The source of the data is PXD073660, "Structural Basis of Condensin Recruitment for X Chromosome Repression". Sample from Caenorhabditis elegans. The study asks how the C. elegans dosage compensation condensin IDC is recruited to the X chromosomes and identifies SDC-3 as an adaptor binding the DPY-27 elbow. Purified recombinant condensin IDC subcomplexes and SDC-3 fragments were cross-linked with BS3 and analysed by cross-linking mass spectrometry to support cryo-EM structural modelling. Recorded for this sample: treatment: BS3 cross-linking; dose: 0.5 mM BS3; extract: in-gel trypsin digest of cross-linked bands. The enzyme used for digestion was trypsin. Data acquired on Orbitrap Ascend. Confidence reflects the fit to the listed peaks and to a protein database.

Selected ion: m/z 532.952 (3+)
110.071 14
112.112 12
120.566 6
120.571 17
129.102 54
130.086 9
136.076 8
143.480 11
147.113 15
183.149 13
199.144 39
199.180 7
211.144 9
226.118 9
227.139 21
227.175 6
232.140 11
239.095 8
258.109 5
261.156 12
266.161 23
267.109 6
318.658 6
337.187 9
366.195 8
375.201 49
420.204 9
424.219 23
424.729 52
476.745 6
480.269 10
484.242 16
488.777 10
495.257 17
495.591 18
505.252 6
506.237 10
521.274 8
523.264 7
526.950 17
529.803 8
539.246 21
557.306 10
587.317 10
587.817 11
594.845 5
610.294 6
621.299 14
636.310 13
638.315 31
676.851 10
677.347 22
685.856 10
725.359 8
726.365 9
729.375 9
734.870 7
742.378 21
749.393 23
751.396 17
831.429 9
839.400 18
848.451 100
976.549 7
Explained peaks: [(848.451, "y7"), (129.102, "y1-18"), (424.729, "y7^2+"), (375.201, "b6^2+"), (199.144, "a2"), (638.315, "y5"), (749.393, "b6"), (266.161, "internal HK"), (424.219, "y3"), (677.347, "y11-17^2+"), (539.246, "y4"), (227.139, "b2"), (751.396, "y6"), (526.950, "precursor-18^3+"), (484.242, "b4"), (147.113, "y1"), (110.071, "imm(H)"), (621.299, "b5"), (183.149, "internal PL-28"), (112.112, "a1"), (261.156, "y2"), (587.817, "b10^2+ 13C"), (488.777, "y8^2+"), (587.317, "b10^2+"), (676.851, "y11-18^2+"), (557.306, "y9^2+"), (685.856, "y11^2+"), (480.269, "b8^2+"), (729.375, "y12^2+"), (130.086, "y1-17"), (337.187, "b3-18"), (831.429, "y7-17"), (211.144, "internal PL"), (136.076, "imm(Y)"), (366.195, "b6-18^2+"), (529.803, "b9^2+"), (523.264, "internal QEHK"), (976.549, "y8"), (267.109, "internal EH"), (258.109, "internal QE")]
Proposed sequence: [+26.0157]-LSQEHKPLVDYNK
Confidence in the match: 0.80
Alternative assignments: none